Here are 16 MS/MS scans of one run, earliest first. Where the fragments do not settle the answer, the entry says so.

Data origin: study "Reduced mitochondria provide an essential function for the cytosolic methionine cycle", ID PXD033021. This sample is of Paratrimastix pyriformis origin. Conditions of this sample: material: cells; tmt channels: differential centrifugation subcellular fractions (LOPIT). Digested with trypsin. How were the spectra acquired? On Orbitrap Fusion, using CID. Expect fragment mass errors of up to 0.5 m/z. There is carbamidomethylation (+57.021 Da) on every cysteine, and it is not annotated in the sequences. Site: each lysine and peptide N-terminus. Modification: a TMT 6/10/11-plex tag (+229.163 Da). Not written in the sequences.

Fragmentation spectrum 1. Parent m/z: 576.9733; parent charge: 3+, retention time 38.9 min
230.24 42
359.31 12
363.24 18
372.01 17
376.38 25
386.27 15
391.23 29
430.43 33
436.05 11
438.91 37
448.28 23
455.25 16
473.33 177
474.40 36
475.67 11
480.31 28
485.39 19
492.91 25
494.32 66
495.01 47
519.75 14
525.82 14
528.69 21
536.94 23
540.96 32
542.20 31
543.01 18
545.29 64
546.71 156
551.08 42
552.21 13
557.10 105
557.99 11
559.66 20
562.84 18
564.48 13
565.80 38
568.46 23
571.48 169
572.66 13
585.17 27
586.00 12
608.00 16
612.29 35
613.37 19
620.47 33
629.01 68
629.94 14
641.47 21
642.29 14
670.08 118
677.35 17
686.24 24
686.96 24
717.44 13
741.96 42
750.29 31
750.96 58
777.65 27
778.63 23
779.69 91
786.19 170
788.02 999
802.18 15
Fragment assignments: none
Proposed peptide: no confident match

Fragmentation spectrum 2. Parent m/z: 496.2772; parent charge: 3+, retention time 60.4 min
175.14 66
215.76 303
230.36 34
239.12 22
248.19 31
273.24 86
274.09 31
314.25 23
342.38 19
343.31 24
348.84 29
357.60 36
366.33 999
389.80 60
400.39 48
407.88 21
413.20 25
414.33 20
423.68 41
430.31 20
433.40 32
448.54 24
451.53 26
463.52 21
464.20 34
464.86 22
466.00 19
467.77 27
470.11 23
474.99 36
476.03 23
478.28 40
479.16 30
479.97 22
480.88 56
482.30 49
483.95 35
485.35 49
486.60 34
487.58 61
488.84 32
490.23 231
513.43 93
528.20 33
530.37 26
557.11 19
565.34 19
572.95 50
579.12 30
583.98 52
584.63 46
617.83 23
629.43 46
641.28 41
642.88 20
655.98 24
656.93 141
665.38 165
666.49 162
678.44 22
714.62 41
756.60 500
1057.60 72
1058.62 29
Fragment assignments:
y1	175.14
y3	430.31
y3(2+)	215.76
y4(2+)	273.24
y6(2+)	366.33
y10(2+)	572.95
b1	343.31
b2	400.39
b3	513.43
b5	756.60
b8	1057.60
b10(2+)	656.93
y2-17	314.25
parent-18(3+)	490.23
b8 M+1	1058.62
Proposed peptide: LGLQN[Deamidated]GEDVRR
How sure: firm, 99%
Alternative assignments: none
Intensity explained: 59%
Backbone bonds with an ion: 7 of 10
From protein: Acetyl-CoA synthetase (PAPYR_1269, A0ABQ8UX06)
Order not shown by the fragments: Q4-N5, G6-E7, V9-R10

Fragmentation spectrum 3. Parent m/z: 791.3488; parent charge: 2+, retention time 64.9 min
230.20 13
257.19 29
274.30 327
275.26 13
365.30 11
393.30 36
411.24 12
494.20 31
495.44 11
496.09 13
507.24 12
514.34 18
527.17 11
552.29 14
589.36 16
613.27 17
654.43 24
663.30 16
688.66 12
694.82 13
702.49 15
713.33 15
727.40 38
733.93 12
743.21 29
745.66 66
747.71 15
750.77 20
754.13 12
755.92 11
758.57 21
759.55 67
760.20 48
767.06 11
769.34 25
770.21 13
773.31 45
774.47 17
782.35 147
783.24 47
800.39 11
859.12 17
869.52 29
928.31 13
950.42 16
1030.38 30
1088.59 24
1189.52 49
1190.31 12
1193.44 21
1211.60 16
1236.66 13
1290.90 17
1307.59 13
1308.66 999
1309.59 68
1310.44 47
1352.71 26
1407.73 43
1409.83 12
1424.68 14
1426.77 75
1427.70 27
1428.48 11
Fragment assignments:
y2	274.30
y8	1088.59
y9	1189.52
b1	393.30
b2	494.20
b3	654.43
b6	1030.38
b7	1193.44
b8	1308.66
b9	1407.73
y2-17	257.19
b8 M+1	1309.59
Proposed peptide: YTCQ[Deamidated]SCYDVR
How sure: tentative, 60%
Alternative assignments: none

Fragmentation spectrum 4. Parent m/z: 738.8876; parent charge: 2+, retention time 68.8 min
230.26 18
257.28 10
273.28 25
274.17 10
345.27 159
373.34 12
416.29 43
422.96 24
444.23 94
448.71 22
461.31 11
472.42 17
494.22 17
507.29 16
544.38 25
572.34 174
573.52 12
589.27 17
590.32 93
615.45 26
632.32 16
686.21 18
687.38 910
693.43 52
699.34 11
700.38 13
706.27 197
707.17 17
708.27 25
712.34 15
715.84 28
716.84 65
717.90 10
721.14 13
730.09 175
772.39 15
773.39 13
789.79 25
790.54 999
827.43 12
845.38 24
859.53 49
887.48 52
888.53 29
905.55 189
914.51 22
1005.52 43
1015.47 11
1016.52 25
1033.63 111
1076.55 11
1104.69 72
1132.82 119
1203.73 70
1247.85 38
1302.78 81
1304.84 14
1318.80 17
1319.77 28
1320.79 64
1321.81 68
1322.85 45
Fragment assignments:
y3	373.34
y4	472.42
y7	790.54
y8	905.55
y9	1033.63
y10	1132.82
b1	345.27
b2	444.23
b3	572.34
b4	687.38
b6	845.38
b7	1005.52
b8	1104.69
b9	1203.73
b10	1302.78
y5-17	615.45
y8-18	887.48
y9-17	1016.52
a2	416.29
a3	544.38
parent-18(2+)	730.09
b3 M+1	573.52
Proposed peptide: DVQN[Deamidated]GTCVVVR
How sure: firm, 99%
Alternative assignments: none
Intensity explained: 74%
Backbone bonds with an ion: 9 of 10
From protein: proline--tRNA ligase (PAPYR_8004, A0ABQ8UBN1)
Order not shown by the fragments: G5-T6

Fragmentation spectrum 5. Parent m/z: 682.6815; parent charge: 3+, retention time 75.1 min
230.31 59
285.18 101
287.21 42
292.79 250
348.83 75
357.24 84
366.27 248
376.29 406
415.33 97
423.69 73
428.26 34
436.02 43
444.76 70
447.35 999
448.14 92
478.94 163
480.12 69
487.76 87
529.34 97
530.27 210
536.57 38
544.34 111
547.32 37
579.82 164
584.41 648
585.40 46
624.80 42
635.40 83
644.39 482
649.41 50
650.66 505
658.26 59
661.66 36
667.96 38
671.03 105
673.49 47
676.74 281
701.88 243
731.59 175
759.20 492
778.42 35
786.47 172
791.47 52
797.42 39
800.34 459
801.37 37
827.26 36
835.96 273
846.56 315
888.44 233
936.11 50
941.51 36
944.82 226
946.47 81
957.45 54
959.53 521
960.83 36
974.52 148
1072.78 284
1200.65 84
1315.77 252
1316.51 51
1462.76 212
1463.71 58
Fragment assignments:
y1	376.29
y2	447.35
y3	584.41
y3(2+)	292.79
y4	731.59
y4(2+)	366.27
y5	846.56
y6	974.52
y6(2+)	487.76
y7(2+)	544.34
y8(2+)	579.82
y10(2+)	701.88
y11(2+)	759.20
b1	287.21
b2	415.33
b3	529.34
b6	888.44
b6(2+)	444.76
b7	959.53
b9	1200.65
b10	1315.77
b11	1462.76
b12(2+)	800.34
b13(2+)	835.96
y9-18(2+)	635.40
b7-18	941.51
b10-18(2+)	649.41
b12-18(2+)	791.47
b4 or y9(2+)	644.39
parent-18(3+)	676.74
y3 M+1	585.40
b11 M+1	1463.71
Proposed peptide: GQNN[Deamidated]DEALQDFHAK
How sure: fair, 65%
Alternative assignments: GQN[Deamidated]NDEALQDFHAK, speculative, 30%
These differ only in where the modification sits.
From protein: Sterol 4-C-methyltransferase strm-1 (PAPYR_9081, A0ABQ8UBX8)

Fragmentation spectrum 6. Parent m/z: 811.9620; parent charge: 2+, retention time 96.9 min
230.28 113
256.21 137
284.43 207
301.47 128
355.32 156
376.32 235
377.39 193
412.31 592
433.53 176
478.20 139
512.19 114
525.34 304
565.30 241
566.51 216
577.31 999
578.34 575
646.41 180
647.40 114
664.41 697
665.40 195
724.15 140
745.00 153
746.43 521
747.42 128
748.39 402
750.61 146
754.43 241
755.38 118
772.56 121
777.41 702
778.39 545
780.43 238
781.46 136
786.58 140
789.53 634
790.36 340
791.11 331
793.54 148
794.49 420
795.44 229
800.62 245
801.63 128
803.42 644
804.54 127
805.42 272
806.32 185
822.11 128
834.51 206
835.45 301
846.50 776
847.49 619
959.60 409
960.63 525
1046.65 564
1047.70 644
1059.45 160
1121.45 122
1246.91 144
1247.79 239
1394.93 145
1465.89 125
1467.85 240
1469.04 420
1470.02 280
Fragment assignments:
y1	376.32
y4	577.31
y6	789.53
y7	846.50
y8	959.60
b2	478.20
b3	565.30
b4	664.41
b5	777.41
b6	834.51
b8	1046.65
b11	1247.79
b4-18	646.41
parent-18(2+)	803.42
b4 M+1	665.40
y6 M+1	790.36
Proposed peptide: FTSVIGPN[Deamidated]GSGK
How sure: firm, 98%
Alternative assignments: none
Intensity explained: 38%
Backbone bonds with an ion: 7 of 11
From protein: Structural maintenance of chromosomes protein 1 (PAPYR_10273, A0ABQ8UC62)
Order not shown by the fragments: F1-T2, P7-N8, G9-G11

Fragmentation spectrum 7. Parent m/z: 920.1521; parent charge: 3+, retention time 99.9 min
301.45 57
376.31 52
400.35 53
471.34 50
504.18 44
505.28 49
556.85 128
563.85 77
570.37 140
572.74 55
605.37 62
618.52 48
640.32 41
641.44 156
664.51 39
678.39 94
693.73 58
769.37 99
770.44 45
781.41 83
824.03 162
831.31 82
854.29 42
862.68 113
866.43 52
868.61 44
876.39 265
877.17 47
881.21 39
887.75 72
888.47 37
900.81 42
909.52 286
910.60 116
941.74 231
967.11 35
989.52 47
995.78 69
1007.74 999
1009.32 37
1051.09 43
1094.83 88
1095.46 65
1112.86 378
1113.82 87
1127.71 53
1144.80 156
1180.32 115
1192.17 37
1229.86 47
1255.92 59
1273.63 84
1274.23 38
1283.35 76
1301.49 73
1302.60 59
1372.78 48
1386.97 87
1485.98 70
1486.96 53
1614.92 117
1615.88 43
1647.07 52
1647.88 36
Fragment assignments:
y1	376.31
y2	505.28
y3	618.52
y4	781.41
y6	1007.74
y8	1273.63
y9	1386.97
y11	1647.07
y11(2+)	824.03
y12(2+)	881.21
y13(2+)	909.52
y14(2+)	967.11
y15(2+)	995.78
y19(2+)	1180.32
y20(2+)	1229.86
b1	301.45
b2	400.35
b3	471.34
b4	570.37
b5	641.44
b6	769.37
b8	941.74
b10	1112.86
b10(2+)	556.85
b11(2+)	605.37
b12	1372.78
b13	1485.98
b14	1614.92
b15(2+)	876.39
b20(2+)	1192.17
y17(2+) or b10-18	1094.83
y7 or y18(2+)	1144.80
b6 M+1	770.44
b10 M+1	1113.82
b13 M+1	1486.96
b14 M+1	1615.88
y11 M+1	1647.88
Proposed peptide: AVAVAQGN[Deamidated]GNPYIEHPEYLEK
How sure: good, 95%
Alternative assignments: none
Intensity explained: 74%
Backbone bonds with an ion: 19 of 20
From protein: Extracellular ribonuclease/nuclease fusion protein (PAPYR_3861, A0ABQ8UPC7)
Order not shown by the fragments: P16-E17

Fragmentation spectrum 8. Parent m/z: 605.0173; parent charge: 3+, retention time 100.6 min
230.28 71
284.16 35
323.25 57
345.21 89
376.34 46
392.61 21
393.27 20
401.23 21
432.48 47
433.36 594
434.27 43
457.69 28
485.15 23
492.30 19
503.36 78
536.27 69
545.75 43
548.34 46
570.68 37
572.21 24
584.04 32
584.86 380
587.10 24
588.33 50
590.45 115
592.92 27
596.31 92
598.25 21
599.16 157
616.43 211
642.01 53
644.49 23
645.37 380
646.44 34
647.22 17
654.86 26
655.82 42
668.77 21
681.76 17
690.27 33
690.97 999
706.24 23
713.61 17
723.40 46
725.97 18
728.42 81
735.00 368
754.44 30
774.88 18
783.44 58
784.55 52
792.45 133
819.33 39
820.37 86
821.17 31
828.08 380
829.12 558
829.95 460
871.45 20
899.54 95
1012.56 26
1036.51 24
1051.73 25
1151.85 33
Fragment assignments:
y1	376.34
y2	433.36
y3	548.34
y4	645.37
y4(2+)	323.25
y11(2+)	735.00
b1	345.21
b3	503.36
b4	616.43
b6	899.54
b7	1012.56
b8(2+)	584.86
b10(2+)	690.97
y8-18(2+)	590.45
y2 M+1	434.27
y4 M+1	646.44
Proposed peptide: N[Deamidated]GTLPWLRPDGK
How sure: firm, 99%
Alternative assignments: none
Intensity explained: 52%
Backbone bonds with an ion: 9 of 11
From protein: S-adenosylmethionine synthase (PAPYR_3833, A0ABQ8UNS9)
Order not shown by the fragments: G2-T3, P5-W6

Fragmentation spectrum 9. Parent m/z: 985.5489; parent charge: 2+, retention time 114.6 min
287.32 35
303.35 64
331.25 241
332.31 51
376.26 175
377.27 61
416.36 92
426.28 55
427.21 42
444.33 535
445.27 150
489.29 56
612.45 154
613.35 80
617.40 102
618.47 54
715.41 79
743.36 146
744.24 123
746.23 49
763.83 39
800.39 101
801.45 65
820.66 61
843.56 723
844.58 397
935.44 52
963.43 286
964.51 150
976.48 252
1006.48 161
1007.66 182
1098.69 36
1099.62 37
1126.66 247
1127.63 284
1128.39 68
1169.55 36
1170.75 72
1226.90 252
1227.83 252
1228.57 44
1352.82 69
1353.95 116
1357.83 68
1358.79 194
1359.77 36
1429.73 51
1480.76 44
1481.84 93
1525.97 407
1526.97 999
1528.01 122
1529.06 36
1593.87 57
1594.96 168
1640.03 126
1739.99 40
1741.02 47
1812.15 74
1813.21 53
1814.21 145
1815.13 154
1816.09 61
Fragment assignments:
y1	376.26
y2	489.29
y3	617.40
y5	843.56
y6	1006.48
y7	1169.55
y8	1226.90
y9	1357.83
y11	1525.97
b1	331.25
b2	444.33
b4	612.45
b5	743.36
b6	800.39
b7	963.43
b8	1126.66
b10	1352.82
b11	1480.76
b12	1593.87
b2-18	426.28
a1	303.35
a2	416.36
a5	715.41
a8	1098.69
y1 M+1	377.27
b2 M+1	445.27
b4 M+1	613.35
y3 M+1	618.47
b6 M+1	801.45
y5 M+1	844.58
b7 M+1	964.51
Proposed peptide: TLPAMGYYPEQIK via the M+1 peak
How sure: firm, 99%
Alternative assignments: none
Intensity explained: 55%
Backbone bonds with an ion: 10 of 12
From protein: Cobalamin synthesis protein P47K (PAPYR_6463, A0ABQ8UME8)
Order not shown by the fragments: P3-A4, P9-E10

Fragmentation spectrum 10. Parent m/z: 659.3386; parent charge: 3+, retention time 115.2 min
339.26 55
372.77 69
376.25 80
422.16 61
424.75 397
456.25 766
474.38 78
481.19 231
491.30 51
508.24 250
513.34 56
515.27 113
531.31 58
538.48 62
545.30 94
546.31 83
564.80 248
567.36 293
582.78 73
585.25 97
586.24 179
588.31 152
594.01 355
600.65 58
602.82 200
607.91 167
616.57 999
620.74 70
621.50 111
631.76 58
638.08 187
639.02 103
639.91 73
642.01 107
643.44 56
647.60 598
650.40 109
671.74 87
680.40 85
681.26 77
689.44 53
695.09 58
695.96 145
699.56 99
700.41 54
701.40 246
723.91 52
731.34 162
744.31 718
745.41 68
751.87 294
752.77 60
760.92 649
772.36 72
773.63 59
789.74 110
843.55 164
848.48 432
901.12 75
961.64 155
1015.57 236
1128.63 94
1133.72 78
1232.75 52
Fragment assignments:
y4	456.25
y6	744.31
y6(2+)	372.77
y7	843.55
y7(2+)	422.16
y9	1015.57
y9(2+)	508.24
y10	1128.63
y10(2+)	564.80
y12(2+)	695.09
b2	474.38
b3	588.31
b4	701.40
b5	848.48
b5(2+)	424.75
b6	961.64
b8	1133.72
b8(2+)	567.36
b9	1232.75
b11(2+)	760.92
b9-18(2+)	607.91
y5 or b9(2+)	616.57
y13(2+) or b11-18(2+)	751.87
y6 M+1	745.41
Proposed peptide: MLNIM[Oxidation]LN[Deamidated]GVQCPPSR
How sure: good, 85%
Alternative assignments: none
Intensity explained: 60%
Backbone bonds with an ion: 8 of 14
From protein: Ribonuclease TUDOR 1 (PAPYR_394, A0ABQ8UVL2)
Order not shown by the fragments: M1-L2, N7-G8, Q10-C11, P12-R15

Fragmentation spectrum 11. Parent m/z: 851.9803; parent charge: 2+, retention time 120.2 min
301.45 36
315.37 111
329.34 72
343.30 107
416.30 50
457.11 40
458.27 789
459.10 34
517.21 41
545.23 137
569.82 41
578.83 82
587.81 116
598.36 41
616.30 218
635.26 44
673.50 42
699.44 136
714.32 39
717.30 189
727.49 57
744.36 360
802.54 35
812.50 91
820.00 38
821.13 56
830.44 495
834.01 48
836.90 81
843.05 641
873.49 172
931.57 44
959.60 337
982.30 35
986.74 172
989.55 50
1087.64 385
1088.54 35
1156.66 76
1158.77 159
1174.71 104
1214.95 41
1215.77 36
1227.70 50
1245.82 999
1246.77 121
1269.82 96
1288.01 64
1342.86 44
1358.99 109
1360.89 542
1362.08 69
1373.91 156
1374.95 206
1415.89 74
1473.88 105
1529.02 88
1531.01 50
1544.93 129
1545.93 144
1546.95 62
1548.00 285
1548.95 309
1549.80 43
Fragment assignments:
y4	416.30
y7	744.36
y8	873.49
y9	986.74
y10	1087.64
y11	1158.77
y12	1245.82
y13	1360.89
b1	343.30
b2	458.27
b3	545.23
b5	717.30
b6	830.44
b7	959.60
b9	1174.71
b11	1358.99
b12	1415.89
b13	1529.02
y7-17	727.49
y12-18	1227.70
y13-18	1342.86
b5-18	699.44
b6-18	812.50
b9-18	1156.66
b10-18	1269.82
a1	315.37
a3	517.21
a6	802.54
a7	931.57
b4 or y6	616.30
parent-18(2+)	843.05
b2 M+1	459.10
y10 M+1	1088.54
y12 M+1	1246.77
y13 M+1	1362.08
Proposed peptide: IDSATLQ[Deamidated]QSIAGIR
How sure: firm, 99%
Alternative assignments: none
Intensity explained: 74%
Backbone bonds with an ion: 12 of 13
From protein: 60S ribosomal protein L10a (PAPYR_5675, A0ABQ8UKK6)
Order not shown by the fragments: Q8-S9

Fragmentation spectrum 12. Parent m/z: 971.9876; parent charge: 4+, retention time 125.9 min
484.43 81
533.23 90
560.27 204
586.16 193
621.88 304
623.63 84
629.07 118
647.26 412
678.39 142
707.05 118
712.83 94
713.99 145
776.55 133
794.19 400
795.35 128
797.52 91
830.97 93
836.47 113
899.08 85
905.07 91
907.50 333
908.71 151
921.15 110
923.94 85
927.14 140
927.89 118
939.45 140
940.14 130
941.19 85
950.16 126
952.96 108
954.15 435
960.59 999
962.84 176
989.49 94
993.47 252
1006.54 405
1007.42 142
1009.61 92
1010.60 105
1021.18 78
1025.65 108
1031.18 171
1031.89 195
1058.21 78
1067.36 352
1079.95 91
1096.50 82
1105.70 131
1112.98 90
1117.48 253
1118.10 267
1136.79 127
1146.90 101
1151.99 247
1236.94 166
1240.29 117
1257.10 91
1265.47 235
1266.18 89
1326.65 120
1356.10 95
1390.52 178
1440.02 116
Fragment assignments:
y4	533.23
y5	647.26
y6	794.19
y7	907.50
y8	1006.54
y9	1105.70
y14(2+)	797.52
y23(2+)	1236.94
y24(2+)	1265.47
b3	560.27
b10(2+)	621.88
b19(2+)	1067.36
b20(2+)	1117.48
b23(2+)	1240.29
b26(2+)	1390.52
b27(2+)	1440.02
y6 M+1	795.35
y8 M+1	1007.42
Proposed peptide: TTQPGIACLALGPDQHTAATGGMDGQVVLFNTEQR via the M+1 peak
How sure: fair, 80%
Alternative assignments: TTQPGIACLALGPDQ[Deamidated]HTAATGGMDGQVVLFNTEQR, speculative, 20%
Either deamidation, or the instrument picked a heavier isotope.
From protein: Pre-mRNA-processing factor 19 (PAPYR_1961, A0ABQ8UQH0)

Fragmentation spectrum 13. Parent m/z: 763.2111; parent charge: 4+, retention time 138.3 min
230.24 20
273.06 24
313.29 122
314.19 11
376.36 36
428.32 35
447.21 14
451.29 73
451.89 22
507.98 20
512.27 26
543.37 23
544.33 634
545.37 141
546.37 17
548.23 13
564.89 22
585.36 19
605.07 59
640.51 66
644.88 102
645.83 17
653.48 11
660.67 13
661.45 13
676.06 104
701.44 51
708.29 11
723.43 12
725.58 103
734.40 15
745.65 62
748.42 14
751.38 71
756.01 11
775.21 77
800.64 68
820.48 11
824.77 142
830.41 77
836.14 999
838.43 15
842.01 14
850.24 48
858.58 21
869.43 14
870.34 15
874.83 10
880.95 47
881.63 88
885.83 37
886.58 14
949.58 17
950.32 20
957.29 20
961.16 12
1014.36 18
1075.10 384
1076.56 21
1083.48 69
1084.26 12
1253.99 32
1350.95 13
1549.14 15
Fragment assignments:
y1	376.36
y3	544.33
y4(2+)	451.29
y6(2+)	564.89
y7(2+)	644.88
y8(2+)	701.44
y10(2+)	800.64
y11(2+)	850.24
y12(2+)	885.83
b2	428.32
b7(2+)	512.27
b10(2+)	640.51
b11(2+)	676.06
b12(2+)	725.58
b13(2+)	775.21
b14(2+)	824.77
b15(2+)	880.95
b18(2+)	1075.10
y19-18(3+) or b19(3+)	836.14
y3 M+1	545.37
Proposed peptide: VVPQEQLQGAAVVVLCNLKPAK via the M+1 peak
How sure: firm, 99%
Alternative assignments: none
Intensity explained: 74%
Backbone bonds with an ion: 12 of 21
From protein: valine--tRNA ligase (PAPYR_5117, A0ABQ8UM49)
Order not shown by the fragments: V1-V2, P3-L7, Q8-A10, N17-L18, P20-A21

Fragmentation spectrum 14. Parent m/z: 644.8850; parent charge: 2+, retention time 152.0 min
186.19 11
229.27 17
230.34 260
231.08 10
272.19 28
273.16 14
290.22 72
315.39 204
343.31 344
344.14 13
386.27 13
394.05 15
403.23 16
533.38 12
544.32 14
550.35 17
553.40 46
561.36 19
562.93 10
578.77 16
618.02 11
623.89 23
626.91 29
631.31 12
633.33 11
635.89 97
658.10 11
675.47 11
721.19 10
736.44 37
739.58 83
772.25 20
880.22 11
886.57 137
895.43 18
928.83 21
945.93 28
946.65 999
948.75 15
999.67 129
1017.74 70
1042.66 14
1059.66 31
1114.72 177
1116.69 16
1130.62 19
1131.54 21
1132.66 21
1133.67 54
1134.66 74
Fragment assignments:
y2	290.22
y3	403.23
y5	736.44
y7	946.65
b1	343.31
b3	553.40
b4	739.58
b5	886.57
b6	999.67
b7	1114.72
y2-18	272.19
a1	315.39
parent-18(2+)	635.89
Proposed peptide: IPLWFLN[Deamidated]R
How sure: firm, 99%
Alternative assignments: none
Intensity explained: 70%
Backbone bonds with an ion: 6 of 7
From protein: 40S ribosomal protein S18 (PAPYR_10026, A0ABQ8U6V7)
Order not shown by the fragments: P2-L3

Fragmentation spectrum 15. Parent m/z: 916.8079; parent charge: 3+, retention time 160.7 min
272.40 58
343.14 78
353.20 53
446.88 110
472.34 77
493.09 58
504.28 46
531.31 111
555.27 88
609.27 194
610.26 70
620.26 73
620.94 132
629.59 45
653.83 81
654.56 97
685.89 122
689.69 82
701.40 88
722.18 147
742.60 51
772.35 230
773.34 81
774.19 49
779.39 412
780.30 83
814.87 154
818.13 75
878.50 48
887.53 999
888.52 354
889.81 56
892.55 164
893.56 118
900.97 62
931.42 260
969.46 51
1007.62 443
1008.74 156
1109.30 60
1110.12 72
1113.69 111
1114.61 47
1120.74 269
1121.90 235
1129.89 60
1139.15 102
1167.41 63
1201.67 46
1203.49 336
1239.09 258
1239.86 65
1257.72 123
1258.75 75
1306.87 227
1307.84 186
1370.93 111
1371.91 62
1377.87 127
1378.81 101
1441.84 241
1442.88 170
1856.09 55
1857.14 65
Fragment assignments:
y2	272.40
y3	343.14
y4	472.34
y5	609.27
y7	779.39
y8	892.55
y8(2+)	446.88
y9	1007.62
y9(2+)	504.28
y10	1120.74
y11	1306.87
y11(2+)	653.83
y12	1377.87
y12(2+)	689.69
y15(2+)	818.13
y17(2+)	931.42
y21(2+)	1109.30
b2	531.31
b4	701.40
b5	772.35
b6	887.53
b8	1113.69
b10	1257.72
b11	1370.93
b11(2+)	685.89
b12	1441.84
b13(2+)	814.87
b15	1856.09
b20(2+)	1203.49
b21(2+)	1239.09
b19-18(2+)	1129.89
y5 M+1	610.26
b5 M+1	773.34
y7 M+1	780.30
b6 M+1	888.52
y8 M+1	893.56
y9 M+1	1008.74
b8 M+1	1114.61
y10 M+1	1121.90
b10 M+1	1258.75
y11 M+1	1307.84
b11 M+1	1371.91
y12 M+1	1378.81
b12 M+1	1442.88
b15 M+1	1857.14
Proposed peptide: WDGIADPESGLAWLDLGLHEAPR via the M+1 peak
How sure: firm, 99%
Alternative assignments: none
Intensity explained: 85%
Backbone bonds with an ion: 16 of 22
From protein: DNA double-strand break repair Rad50 ATPase (PAPYR_5885, A0ABQ8UKV2)
Order not shown by the fragments: W1-D2, G3-I4, P7-E8, S9-G10, G17-L18, P22-R23

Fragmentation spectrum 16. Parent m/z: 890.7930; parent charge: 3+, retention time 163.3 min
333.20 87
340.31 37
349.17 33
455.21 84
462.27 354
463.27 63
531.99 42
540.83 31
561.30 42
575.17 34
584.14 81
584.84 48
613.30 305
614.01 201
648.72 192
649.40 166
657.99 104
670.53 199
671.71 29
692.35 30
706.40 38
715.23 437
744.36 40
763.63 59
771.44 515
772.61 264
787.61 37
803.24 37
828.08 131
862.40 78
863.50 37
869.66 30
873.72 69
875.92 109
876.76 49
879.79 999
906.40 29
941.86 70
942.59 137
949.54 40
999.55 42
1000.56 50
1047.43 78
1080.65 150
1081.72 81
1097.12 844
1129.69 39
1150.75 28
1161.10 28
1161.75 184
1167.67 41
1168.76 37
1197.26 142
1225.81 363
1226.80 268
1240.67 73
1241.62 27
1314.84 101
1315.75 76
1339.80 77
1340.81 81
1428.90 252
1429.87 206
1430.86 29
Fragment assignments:
y3	333.20
y4	462.27
y5	561.30
y7	771.44
y9	999.55
y11	1225.81
y11(2+)	613.30
y12	1339.80
y12(2+)	670.53
y14(2+)	787.61
b5	715.23
b6	862.40
b7	949.54
y4 M+1	463.27
y7 M+1	772.61
b6 M+1	863.50
y11 M+1	1226.80
y12 M+1	1340.81
Proposed peptide: IVDSAFSM[Oxidation]SFNPELDPLVEASR via the M+1 peak
How sure: good, 85%
Alternative assignments: none
Intensity explained: 38%
Backbone bonds with an ion: 11 of 21
From protein: Methionine aminopeptidase 2 (PAPYR_4890, A0ABQ8UIP8)
Order not shown by the fragments: I1-A5, S9-F10, P12-E13, L14-D15, P16-L17, A20-R22